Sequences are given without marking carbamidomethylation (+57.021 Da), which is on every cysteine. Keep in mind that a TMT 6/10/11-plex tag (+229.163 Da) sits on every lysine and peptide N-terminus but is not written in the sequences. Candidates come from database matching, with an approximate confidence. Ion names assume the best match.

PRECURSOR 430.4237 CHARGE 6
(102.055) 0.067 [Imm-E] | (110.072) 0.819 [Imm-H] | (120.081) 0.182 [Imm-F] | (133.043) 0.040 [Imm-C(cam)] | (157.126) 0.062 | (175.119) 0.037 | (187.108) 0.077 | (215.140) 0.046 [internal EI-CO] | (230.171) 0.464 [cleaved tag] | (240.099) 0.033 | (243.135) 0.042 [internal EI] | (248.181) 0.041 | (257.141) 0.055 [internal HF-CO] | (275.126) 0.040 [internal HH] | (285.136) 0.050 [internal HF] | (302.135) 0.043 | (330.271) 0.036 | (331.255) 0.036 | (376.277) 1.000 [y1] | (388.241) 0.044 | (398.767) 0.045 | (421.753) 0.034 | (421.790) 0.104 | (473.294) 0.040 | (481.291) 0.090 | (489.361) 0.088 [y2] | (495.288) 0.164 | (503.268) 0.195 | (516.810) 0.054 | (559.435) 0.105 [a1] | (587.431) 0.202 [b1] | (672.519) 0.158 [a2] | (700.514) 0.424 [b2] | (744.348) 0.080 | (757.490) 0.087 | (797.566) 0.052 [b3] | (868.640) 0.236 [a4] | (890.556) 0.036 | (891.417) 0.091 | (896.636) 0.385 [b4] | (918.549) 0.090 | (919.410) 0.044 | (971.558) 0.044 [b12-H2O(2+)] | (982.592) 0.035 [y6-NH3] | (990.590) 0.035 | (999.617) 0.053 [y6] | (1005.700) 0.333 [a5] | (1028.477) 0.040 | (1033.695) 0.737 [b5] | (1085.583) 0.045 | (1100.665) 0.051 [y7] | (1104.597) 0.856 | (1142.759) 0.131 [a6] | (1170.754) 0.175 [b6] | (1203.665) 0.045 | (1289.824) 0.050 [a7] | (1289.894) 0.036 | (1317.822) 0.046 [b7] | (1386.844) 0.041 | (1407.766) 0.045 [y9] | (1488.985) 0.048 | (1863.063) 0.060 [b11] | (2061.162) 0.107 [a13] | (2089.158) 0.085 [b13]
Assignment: KLPVHHFCTQRPEIK
Match confidence: very strong
Mods: only the fixed ones; Monoisotopic mass: 2576.4982 Da; Bond coverage: 12 of 14; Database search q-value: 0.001; Protein: Schlafen family member 5 (SLFN5, Q08AF3); Residues: 261-275; Taxon: Homo sapiens; Precursor neutral mass: 2576.499 Da; Order taken from the database: Q10-R11, P12-E13

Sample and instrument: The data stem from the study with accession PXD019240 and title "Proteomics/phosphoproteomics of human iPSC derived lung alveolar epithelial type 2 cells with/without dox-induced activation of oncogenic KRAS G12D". Sample species: Homo sapiens. The protein sample was treated with trypsin for digestion. For these measurements the instrument was Q Exactive HF-X. The software merged each recognised isotope cluster into one peak at charge 1.